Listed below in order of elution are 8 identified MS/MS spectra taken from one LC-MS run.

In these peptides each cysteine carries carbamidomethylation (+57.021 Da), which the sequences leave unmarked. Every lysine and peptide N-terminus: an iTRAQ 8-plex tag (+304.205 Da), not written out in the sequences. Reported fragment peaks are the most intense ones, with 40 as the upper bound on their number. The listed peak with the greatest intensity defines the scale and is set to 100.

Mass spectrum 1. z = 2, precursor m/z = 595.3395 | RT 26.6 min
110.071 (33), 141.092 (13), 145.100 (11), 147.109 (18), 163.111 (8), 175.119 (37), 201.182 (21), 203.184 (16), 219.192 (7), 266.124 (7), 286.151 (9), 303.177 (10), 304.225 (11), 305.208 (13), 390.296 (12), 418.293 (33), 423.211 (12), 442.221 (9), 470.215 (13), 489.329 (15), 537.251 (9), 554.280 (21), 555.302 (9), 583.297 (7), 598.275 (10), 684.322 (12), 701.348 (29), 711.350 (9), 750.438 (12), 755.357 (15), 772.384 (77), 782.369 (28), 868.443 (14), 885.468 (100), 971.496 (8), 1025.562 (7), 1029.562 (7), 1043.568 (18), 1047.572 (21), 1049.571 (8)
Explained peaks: [(772.384, "y7"), (175.119, "y1"), (110.071, "imm(H)"), (418.293, "b1"), (701.348, "y6"), (554.280, "y5"), (489.329, "b2"), (755.357, "y7-NH3"), (423.211, "y3-NH3"), (684.322, "y6-NH3"), (750.438, "b5"), (303.177, "y2"), (537.251, "y5-NH3"), (286.151, "y2-NH3"), (266.124, "internal-HQ")]
Proposed sequence: IAFGGHQR - high
Calculated mass: 1188.6670 Da; Matched intensity: 46%; Cleavages seen: 6 of 7

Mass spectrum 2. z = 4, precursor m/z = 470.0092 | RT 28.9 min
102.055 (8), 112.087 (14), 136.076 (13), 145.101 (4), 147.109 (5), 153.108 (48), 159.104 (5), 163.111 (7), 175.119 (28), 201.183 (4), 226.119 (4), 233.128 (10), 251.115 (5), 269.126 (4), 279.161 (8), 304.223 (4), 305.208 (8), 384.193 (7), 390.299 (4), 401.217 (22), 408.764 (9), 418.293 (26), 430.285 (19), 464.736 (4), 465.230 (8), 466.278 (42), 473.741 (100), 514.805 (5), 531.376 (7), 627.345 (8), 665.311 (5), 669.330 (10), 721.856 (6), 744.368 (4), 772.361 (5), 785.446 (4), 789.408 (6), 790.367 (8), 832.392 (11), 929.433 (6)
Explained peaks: [(473.741, "y7^2+"), (466.278, "b5^2+"), (175.119, "y1"), (418.293, "b1"), (401.217, "y3"), (112.087, "imm(R-NH3)"), (136.076, "imm(Y)"), (832.392, "y6-NH3"), (669.330, "y5-NH3"), (408.764, "b4^2+"), (102.055, "imm(E)"), (465.230, "y7-NH3^2+"), (279.161, "y4^2+"), (531.376, "b2"), (384.193, "y3-NH3"), (929.433, "y7-NH3"), (721.856, "y11-NH3^2+"), (772.361, "internal-PYERPE"), (665.311, "y10-NH3^2+"), (514.805, "b6^2+"), (464.736, "y7-H2O^2+"), (390.299, "a1")]
Proposed sequence: LIERDPYERPER - high
Calculated mass: 1876.0110 Da; Matched intensity: 69%; Cleavages seen: 8 of 11

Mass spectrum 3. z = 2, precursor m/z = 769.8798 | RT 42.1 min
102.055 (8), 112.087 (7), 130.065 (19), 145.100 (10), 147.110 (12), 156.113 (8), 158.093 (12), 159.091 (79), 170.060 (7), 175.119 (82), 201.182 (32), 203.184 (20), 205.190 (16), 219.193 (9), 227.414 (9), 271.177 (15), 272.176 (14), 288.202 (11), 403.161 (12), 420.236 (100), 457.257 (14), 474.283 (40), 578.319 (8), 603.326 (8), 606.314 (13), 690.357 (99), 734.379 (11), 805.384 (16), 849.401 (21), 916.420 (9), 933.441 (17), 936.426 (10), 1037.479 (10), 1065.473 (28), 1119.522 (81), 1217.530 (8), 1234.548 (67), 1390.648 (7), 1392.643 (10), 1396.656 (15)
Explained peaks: [(420.236, "b1"), (690.357, "y5"), (175.119, "y1"), (1119.522, "y8"), (159.091, "imm(W)"), (1234.548, "b7-NH3"), (474.283, "y3"), (1065.473, "b6"), (849.401, "b4"), (933.441, "y7"), (805.384, "y6"), (271.177, "y2-NH3"), (457.257, "y3-NH3"), (606.314, "b2"), (158.093, "y1-NH3"), (403.161, "internal-SEW"), (734.379, "b3"), (288.202, "y2"), (1037.479, "a6"), (936.426, "b5"), (916.420, "y7-NH3"), (578.319, "a2"), (603.326, "y4"), (102.055, "imm(E)"), (112.087, "imm(R-NH3)")]
Proposed sequence: DWQDSEWIR - high
Calculated mass: 1537.7468 Da; Matched intensity: 80%; Cleavages seen: 8 of 8

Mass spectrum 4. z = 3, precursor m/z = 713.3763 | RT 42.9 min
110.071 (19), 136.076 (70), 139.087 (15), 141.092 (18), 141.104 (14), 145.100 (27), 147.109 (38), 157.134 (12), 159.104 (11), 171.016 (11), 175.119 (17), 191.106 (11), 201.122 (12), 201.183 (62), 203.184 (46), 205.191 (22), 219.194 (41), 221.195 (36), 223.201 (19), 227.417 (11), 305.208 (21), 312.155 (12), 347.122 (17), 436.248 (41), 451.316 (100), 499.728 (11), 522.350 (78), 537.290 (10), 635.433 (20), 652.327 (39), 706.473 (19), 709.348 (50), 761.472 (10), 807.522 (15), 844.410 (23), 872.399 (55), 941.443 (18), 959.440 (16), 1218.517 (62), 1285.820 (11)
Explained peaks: [(451.316, "y1"), (522.350, "y2"), (136.076, "imm(Y)"), (1218.517, "b9"), (872.399, "b5"), (709.348, "b4"), (436.248, "b1"), (652.327, "b3"), (844.410, "a5"), (305.208, "tag ion"), (635.433, "y3"), (706.473, "y4"), (941.443, "b6-H2O"), (959.440, "b6"), (807.522, "y5"), (537.290, "b2")]
Proposed sequence: MTDGYSGSDLTALAK - high
Calculated mass: 2137.1186 Da; Matched intensity: 56%; Cleavages seen: 12 of 14

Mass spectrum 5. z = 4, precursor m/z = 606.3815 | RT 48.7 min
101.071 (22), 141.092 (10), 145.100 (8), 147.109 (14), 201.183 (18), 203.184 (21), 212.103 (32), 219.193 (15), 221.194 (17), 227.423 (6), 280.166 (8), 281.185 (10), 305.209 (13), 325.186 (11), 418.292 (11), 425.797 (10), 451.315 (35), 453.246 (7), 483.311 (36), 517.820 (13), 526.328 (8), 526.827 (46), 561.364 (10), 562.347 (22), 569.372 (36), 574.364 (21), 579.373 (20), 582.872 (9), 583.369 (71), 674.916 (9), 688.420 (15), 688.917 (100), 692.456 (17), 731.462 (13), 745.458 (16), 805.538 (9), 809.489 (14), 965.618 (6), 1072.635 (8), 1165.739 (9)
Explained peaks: [(688.917, "b7^2+"), (583.369, "b5^2+"), (526.827, "b4^2+"), (483.311, "b3^2+"), (451.315, "y1"), (212.103, "internal-PN"), (562.347, "y2-NH3"), (101.071, "imm(Q)"), (574.364, "b5-H2O^2+"), (579.373, "y2"), (692.456, "y3"), (745.458, "b8^2+"), (809.489, "b9^2+"), (517.820, "b4-H2O^2+"), (305.209, "tag ion"), (418.292, "b1"), (325.186, "internal-LPN"), (561.364, "y2-H2O"), (425.797, "b2^2+"), (1165.739, "b5"), (805.538, "y4"), (965.618, "b3")]
Proposed sequence: IKDSLPNIQLLQK - high
Calculated mass: 2421.5087 Da; Matched intensity: 70%; Cleavages seen: 11 of 12

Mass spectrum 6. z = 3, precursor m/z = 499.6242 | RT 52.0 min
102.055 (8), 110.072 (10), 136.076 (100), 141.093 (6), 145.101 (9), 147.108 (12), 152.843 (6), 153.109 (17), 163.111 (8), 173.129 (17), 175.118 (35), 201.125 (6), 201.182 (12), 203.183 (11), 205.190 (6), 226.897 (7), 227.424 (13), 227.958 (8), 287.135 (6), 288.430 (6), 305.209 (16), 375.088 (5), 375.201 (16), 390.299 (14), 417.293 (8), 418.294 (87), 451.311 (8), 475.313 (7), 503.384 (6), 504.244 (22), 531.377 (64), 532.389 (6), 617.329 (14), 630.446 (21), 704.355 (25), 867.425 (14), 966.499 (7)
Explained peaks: [(136.076, "imm(Y)"), (418.294, "b1"), (531.377, "b2"), (175.118, "y1"), (704.355, "y6"), (504.244, "y4"), (630.446, "b3"), (173.129, "internal-SL-CO"), (375.201, "y3"), (390.299, "a1"), (867.425, "y7"), (617.329, "y5"), (102.055, "imm(E)"), (966.499, "y8"), (287.135, "y2-NH3"), (503.384, "a2"), (201.125, "internal-SL")]
Proposed sequence: ILVYSLEAER - high
Calculated mass: 1495.8553 Da; Matched intensity: 72%; Cleavages seen: 8 of 9

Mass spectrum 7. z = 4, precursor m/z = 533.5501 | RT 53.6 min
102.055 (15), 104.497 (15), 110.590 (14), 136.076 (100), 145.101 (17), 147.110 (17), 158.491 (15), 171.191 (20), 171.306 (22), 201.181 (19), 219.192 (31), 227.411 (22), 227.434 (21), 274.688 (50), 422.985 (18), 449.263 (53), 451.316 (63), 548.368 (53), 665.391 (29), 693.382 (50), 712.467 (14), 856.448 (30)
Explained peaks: [(136.076, "imm(Y)"), (451.316, "y1"), (449.263, "b2"), (548.368, "y2"), (274.688, "y2^2+"), (693.382, "b4"), (856.448, "b5"), (665.391, "a4"), (102.055, "imm(E)")]
Proposed sequence: SGPFYLEGLDLSPK - fairly high
Calculated mass: 2130.1822 Da; Matched intensity: 64%; Cleavages seen: 5 of 13

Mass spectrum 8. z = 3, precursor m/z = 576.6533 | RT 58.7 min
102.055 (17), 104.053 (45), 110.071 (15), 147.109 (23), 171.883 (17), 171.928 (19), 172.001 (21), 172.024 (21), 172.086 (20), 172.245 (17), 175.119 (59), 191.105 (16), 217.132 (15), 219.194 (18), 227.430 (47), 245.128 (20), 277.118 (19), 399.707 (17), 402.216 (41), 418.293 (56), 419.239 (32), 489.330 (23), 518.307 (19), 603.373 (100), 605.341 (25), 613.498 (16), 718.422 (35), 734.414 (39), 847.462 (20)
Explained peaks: [(603.373, "b3"), (175.119, "y1"), (418.293, "b1"), (104.053, "imm(M)"), (402.216, "y3-NH3"), (734.414, "b4"), (718.422, "y6"), (419.239, "y3"), (605.341, "y5"), (489.330, "b2"), (847.462, "y7"), (245.128, "internal-PF"), (277.118, "internal-FE"), (518.307, "y4"), (102.055, "imm(E)"), (217.132, "internal-PF-CO")]
Proposed sequence: IANMFELSVPFR - high
Calculated mass: 1726.9383 Da; Matched intensity: 68%; Cleavages seen: 10 of 11

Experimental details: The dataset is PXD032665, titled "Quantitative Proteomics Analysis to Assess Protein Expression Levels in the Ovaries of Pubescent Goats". Sample species: Capra hircus. Conditions of this sample: strain: Anhui white goat; material: ovary; itraq mix: prepubertal and pubertal ovaries. Protein digestion was performed with trypsin. Recorded on Q Exactive HF.